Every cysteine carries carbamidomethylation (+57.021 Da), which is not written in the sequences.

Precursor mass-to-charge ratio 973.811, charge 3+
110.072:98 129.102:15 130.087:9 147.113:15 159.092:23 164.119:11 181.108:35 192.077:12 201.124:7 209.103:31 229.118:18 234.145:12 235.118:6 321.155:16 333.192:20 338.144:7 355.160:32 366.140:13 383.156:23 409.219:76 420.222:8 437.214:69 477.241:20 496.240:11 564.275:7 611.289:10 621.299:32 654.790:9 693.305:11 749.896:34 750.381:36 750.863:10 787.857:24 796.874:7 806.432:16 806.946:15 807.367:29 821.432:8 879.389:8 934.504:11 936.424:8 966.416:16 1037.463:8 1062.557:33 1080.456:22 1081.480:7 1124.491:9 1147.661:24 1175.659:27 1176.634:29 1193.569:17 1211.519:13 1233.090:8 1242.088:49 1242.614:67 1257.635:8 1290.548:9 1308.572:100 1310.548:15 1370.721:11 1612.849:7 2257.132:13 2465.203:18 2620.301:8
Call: VEAHPENNRPIIQIPSSTEGEGSGSWK
Reliability: very high
Modified residues: none | Molecular formula: C125H195N37O44 | Matched intensity: 63% | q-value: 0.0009 | From protein: Phospholipid phosphatase-related protein type 4 (Plppr4, Q7TMB7) | Position in protein: 625-651 | Precursor neutral mass: 2918.411 Da | Order taken from the database: V1-E2, N7-I11, G20-E21
Fragment assignments:
110.072 98 Imm-H
129.102 15 y1-H2O
130.087 9 y1-NH3
147.113 15 y1
159.092 23 Imm-W
164.119 11 ?
181.108 35 AH-CO internal
192.077 12 ?
201.124 7 a2
209.103 31 AH internal
229.118 18 b2
234.145 12 ?
235.118 6 HP internal
321.155 16 ?
333.192 20 y2
338.144 7 EAH internal
355.160 32 ?
366.140 13 ?
383.156 23 ?
409.219 76 a4
420.222 8 y3
437.214 69 b4
477.241 20 y4
496.240 11 ?
564.275 7 y5
611.289 10 PENNR internal
621.299 32 y6
654.790 9 y13++
693.305 11 ?
749.896 34 b13++
750.381 36 ?
750.863 10 ?
787.857 24 ?
796.874 7 ?
806.432 16 b14++
806.946 15 ?
807.367 29 y8
821.432 8 ?
879.389 8 ?
934.504 11 ?
936.424 8 y9
966.416 16 ?
1037.463 8 y10
1062.557 33 ?
1080.456 22 ?
1081.480 7 ?
1124.491 9 y11
1147.661 24 ?
1175.659 27 ?
1176.634 29 ?
1193.569 17 y22++
1211.519 13 y12
1233.090 8 y23-H2O++
1242.088 49 y23++
1242.614 67 ?
1257.635 8 b11
1290.548 9 y13-H2O
1308.572 100 y13
1310.548 15 ?
1370.721 11 b12
1612.849 7 ?
2257.132 13 y21
2465.203 18 y23-H2O
2620.301 8 y24

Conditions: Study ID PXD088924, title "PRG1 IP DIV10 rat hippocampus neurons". Species of origin: Rattus norvegicus. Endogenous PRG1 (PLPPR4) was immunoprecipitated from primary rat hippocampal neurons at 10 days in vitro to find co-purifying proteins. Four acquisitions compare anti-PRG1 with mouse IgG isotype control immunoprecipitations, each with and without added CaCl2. Conditions of this sample: material: primary hippocampal neurons, immunoprecipitate; time: 10 days in vitro. Protease used: trypsin. Instrument for these spectra: Q Exactive HF-X. Peaks come from MaxQuant's processed lists, in which most multiply charged fragments are given as 1+.